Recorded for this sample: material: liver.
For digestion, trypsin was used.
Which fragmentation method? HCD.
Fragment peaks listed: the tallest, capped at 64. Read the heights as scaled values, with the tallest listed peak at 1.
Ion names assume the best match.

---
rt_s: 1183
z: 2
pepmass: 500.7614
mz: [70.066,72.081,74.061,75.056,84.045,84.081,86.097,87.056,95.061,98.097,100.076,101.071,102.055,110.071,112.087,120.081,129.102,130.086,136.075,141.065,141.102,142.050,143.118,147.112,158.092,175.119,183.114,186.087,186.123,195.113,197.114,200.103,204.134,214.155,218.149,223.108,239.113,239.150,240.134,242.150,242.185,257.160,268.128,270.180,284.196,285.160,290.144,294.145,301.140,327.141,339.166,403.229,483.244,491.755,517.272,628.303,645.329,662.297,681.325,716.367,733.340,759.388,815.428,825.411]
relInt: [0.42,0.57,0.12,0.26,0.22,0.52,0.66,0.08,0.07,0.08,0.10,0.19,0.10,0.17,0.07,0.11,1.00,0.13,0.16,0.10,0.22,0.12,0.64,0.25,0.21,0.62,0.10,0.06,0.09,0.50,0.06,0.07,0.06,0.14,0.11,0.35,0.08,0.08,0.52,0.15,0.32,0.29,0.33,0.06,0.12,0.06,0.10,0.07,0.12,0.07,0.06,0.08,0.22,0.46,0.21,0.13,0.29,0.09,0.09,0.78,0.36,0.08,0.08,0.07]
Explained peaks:
175.119  y1 +R
290.144  y2 +D
403.229  y3 +L
517.272  y4 +N
645.329  y5 +Q
716.367  y6 +A
815.428  y7 +V
186.087  b1 +(+57.02)-Q
628.303  y5-NH3
268.128  b2-NH3
339.166  b3-NH3
158.092  a1
257.160  a2
491.755  prec-H2O^2+
72.081  imm. V
84.045  imm. Q-NH3
86.097  imm. L/I
87.056  imm. N
101.071  imm. Q
112.087  imm. R-NH3
Plausible peptides:
1) (+57.02)-QVAQNLDR	fair
Neutral mass: 999.508 Da